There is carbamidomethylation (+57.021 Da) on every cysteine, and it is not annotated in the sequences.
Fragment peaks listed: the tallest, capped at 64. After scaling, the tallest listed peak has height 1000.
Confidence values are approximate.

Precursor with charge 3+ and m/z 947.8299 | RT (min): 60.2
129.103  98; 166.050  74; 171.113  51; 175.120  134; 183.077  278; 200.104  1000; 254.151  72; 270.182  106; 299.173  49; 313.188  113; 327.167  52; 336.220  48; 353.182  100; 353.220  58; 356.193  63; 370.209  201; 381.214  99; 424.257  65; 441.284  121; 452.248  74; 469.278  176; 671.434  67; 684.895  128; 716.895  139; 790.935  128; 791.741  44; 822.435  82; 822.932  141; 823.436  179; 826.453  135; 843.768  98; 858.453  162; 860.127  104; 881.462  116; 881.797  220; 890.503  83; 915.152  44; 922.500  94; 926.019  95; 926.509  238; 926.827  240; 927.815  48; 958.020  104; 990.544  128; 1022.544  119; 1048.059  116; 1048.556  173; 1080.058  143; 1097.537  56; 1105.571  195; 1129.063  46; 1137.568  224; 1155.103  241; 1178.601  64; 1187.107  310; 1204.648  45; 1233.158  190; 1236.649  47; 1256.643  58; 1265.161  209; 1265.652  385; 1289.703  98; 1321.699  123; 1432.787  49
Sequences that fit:
1) AQIGVVDDEAKAPDLM[Oxidation]QIMEAVLGRR | 0.55
2) AQIGVVDDEAKAPDLMQIM[Oxidation]EAVLGRR | 0.45
Organism: Homo sapiens
Explained peaks for the leading candidate:
  175.120 y1
  671.434 y6
  336.220 y6²⁺
  1432.787 y12
  716.895 y12²⁺
  822.932 y14²⁺
  858.453 y15²⁺
  922.500 y16²⁺
  958.020 y17²⁺
  1022.544 y18²⁺
  1080.058 y19²⁺
  1137.568 y20²⁺
  1187.107 y21²⁺
  1236.649 y22²⁺
  843.768 y23³⁺
  1321.699 y24²⁺
  881.462 y24³⁺
  200.104 b2
  313.188 b3
  370.209 b4
  469.278 b5
  684.895 y12-CH4SO²⁺
  790.935 y14-CH4SO²⁺
  826.453 y15-CH4SO²⁺
  890.503 y16-CH4SO²⁺
  926.019 y17-CH4SO²⁺
  990.544 y18-CH4SO²⁺
  1048.059 y19-CH4SO²⁺
  1105.571 y20-CH4SO²⁺
  1129.063 y20-NH3²⁺
  1155.103 y21-CH4SO²⁺
  1178.601 y21-NH3²⁺
  1256.643 y23-NH3²⁺
  183.077 b2-NH3
  353.182 b4-NH3
  452.248 b5-NH3
  441.284 a5
  171.113 int(IG)
  270.182 int(IGV)
  299.173 int(QIG)
  823.436 y14²⁺ iso1
  881.797 y24³⁺ iso1
  1048.556 y19-CH4SO²⁺ iso1

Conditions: Sample organism: Homo sapiens. Peptides were generated by digestion with trypsin. Peptides were fragmented with HCD.